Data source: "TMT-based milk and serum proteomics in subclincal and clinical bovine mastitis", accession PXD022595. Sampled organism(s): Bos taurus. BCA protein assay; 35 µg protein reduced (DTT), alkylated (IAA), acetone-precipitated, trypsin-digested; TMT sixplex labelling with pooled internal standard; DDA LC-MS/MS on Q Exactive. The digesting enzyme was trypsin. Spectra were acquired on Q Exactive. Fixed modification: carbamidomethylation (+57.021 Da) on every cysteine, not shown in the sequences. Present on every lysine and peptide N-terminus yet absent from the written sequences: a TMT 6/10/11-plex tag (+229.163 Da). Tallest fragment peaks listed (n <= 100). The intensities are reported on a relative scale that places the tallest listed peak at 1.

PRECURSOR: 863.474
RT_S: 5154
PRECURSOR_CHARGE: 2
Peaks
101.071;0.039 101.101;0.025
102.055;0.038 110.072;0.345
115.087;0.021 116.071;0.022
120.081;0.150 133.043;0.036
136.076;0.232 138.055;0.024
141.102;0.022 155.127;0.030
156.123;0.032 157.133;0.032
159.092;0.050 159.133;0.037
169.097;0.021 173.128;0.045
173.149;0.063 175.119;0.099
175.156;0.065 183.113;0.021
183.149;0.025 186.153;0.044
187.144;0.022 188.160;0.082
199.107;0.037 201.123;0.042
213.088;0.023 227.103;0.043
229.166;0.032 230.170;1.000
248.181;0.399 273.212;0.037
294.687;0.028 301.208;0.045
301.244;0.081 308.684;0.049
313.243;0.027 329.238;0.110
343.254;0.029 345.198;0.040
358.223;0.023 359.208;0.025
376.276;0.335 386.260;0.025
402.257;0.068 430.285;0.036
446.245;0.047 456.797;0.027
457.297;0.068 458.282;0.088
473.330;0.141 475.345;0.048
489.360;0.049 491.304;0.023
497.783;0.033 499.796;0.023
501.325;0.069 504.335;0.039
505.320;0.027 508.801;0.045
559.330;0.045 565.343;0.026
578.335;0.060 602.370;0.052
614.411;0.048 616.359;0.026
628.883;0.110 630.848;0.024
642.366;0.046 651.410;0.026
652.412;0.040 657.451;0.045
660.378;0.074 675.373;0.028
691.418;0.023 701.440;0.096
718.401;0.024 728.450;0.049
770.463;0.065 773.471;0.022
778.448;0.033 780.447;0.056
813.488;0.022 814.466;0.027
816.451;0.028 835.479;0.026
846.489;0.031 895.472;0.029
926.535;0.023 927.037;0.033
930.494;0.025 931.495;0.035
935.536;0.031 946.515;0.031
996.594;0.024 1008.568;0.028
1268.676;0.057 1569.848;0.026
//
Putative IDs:
1. VQ[Deamidated]PYLDEFQK 0.99
Formula: C75[13C]8H126N14[15N]2O23
Calculated monoisotopic mass: 1724.9391 Da
Explained intensity: 38%
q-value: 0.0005
Protein: Apolipoprotein A-I (APOA1, P15497)
Taxon: Bos taurus
Annotated peaks: y1 at 376.28; y2 at 504.34; y3 at 651.41; y4 at 780.45; y5 at 895.47; y6 at 1008.57; y8 at 1268.68; b1 at 329.24; b2 at 458.28; b4 at 718.40; b6 at 946.52; b5-NH3 at 814.47; a1 at 301.24; a2 at 430.29; immonium Q at 101.07; immonium E at 102.06; immonium F at 120.08; immonium Y at 136.08; intact tag at 230.17